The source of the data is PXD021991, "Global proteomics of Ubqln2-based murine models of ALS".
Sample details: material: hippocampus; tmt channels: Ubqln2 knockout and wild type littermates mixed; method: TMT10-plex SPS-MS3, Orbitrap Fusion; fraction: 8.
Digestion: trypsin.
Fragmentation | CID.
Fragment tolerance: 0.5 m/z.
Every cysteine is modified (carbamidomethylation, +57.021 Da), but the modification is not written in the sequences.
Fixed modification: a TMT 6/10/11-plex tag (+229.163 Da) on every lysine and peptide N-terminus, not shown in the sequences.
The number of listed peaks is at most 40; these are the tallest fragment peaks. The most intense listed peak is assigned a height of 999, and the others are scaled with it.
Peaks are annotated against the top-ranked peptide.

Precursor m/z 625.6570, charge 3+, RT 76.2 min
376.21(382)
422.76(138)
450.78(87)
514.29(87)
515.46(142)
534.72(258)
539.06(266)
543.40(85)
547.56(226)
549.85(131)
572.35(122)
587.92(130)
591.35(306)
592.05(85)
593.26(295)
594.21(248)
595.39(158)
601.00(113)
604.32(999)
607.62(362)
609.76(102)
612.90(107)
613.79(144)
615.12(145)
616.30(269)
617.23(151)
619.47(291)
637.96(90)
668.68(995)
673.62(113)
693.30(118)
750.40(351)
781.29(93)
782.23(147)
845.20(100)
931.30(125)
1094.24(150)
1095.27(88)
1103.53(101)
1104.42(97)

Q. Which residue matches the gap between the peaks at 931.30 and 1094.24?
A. The spacing of 162.94 matches tyrosine (Y), whose residue mass is 163.06.

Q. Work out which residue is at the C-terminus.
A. Lysine (K).

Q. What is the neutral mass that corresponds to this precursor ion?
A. The value is 1873.949 Da, the product of (m/z − 1.00728) and 3.

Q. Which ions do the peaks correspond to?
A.
| m/z | ion |
|---|---|
| 376.21 | y1+ |
| 781.29 | y4+ |
| 673.62 | y9++ |
| 931.30 | b7+ |
| 1094.24 | b8+ |
| 547.56 | b8++ |
| 604.32 | b9++ |
| 668.68 | b10++ |
| 750.40 | b11++ |
| 616.30 | y8++ or a4+ |
| 1095.27 | b8+ isotope |

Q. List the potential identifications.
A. DANNDTAYIEYK
Estimated probability: 99%

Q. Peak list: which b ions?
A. b7, b8, b9, b10 and b11.

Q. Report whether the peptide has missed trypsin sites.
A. Missed sites: 0.

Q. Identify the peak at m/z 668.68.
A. Identity of m/z 668.68: b10++ - the first 10 residues (DANNDTAYIE), charge 2+.

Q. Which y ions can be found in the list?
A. y1, y4 and y9.